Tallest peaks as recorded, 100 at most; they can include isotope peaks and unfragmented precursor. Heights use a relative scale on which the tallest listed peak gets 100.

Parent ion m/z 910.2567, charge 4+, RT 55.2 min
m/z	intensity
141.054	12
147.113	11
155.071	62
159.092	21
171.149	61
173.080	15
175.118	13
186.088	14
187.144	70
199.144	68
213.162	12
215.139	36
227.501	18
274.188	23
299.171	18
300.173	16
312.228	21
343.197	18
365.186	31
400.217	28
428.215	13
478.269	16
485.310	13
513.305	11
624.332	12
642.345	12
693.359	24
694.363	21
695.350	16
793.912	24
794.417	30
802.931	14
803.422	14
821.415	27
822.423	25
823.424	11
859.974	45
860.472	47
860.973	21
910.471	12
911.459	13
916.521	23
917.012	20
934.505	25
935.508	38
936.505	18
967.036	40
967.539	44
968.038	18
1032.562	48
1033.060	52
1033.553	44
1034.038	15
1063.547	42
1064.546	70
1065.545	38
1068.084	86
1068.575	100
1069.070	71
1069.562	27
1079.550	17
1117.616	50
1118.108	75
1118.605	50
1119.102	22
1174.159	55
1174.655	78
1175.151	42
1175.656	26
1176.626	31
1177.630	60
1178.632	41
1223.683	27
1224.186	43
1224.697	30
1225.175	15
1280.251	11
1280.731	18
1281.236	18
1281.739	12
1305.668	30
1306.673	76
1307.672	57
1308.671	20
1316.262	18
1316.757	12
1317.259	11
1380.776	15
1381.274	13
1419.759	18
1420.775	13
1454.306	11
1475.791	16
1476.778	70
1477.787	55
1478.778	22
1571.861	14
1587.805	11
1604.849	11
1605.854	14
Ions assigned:
175.12,y1 +R
274.19,y2 +V
859.97,y13 2+
916.52,y14 2+ +L
967.04,y15 2+ +T
1032.56,y16 2+ +M
1068.08,y17 2+ +A
1117.62,y18 2+ +V
1174.16,y19 2+ +L
1223.68,y20 2+ +V
1280.25,y21 2+ +L
199.14,b2 +VV
312.23,b3 +L
1079.55,b9
171.15,a2
299.17,int(LGQ)
159.09,Imm-W
860.47,y13 2+ isotope
860.97,y13 2+ 2nd isotope
967.54,y15 2+ isotope
968.04,y15 2+ 2nd isotope
1033.06,y16 2+ isotope
1033.55,y16 2+ 2nd isotope
1118.11,y18 2+ isotope
1118.61,y18 2+ 2nd isotope
1119.10,y18 2+ 3rd isotope
1174.66,y19 2+ isotope
1175.15,y19 2+ 2nd isotope
1175.66,y19 2+ 3rd isotope
1224.19,y20 2+ isotope
1224.70,y20 2+ 2nd isotope
Peptide call: VVLWSFFEALVLVAMTLGQIYYLKRFFEVR (99%)
Modified residues: none
Calculated mass: 3636.9935 Da
Error: +1.2 ppm
Bonds covered: 13 of 29
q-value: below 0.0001
Neutral mass: 3636.998 Da
Residues the ladder does not order: W4-A9, G18-E28
Likely interfering peptide: TLQGLEIELQSQLSMK, 2+, precursor 909.49. Ions: y1 147.11, b2 215.14, b3 343.20, y3 365.19, b4 400.22, y4 478.27, b5 513.31, b6 642.35, y6 693.36, y7 821.42, y8 934.51, y9 1063.55, y10 1176.63, y11 1305.67

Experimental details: Species: Bos taurus. Rumen epithelium ground in liquid nitrogen, lysed in urea buffer, reduced, alkylated, acetone precipitated, trypsin digested and C18 desalted. Label-free nanoLC-MS/MS on a C18 column with a Q Exactive HF, data-dependent top-40 HCD. Recorded for this sample: strain: Holstein; material: rumen epithelium. Cleaved with trypsin. Tandem mass spectra were obtained on Q Exactive HF by means of HCD fragmentation.